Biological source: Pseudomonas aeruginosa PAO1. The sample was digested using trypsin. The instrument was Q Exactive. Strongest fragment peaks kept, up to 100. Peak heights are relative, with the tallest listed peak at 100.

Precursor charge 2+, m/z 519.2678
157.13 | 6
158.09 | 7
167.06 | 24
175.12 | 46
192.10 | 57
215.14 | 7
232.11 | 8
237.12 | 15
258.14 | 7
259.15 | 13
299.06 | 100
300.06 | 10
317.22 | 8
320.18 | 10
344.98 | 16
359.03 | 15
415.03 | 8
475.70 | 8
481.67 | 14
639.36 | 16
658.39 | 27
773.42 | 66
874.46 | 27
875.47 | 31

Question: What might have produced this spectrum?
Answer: YTDEQLLR
Estimated confidence: 0.99

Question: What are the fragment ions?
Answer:
y1-NH3	158.09
y1	175.12
a2	237.12
y5	658.39
y6	773.42
y7	874.46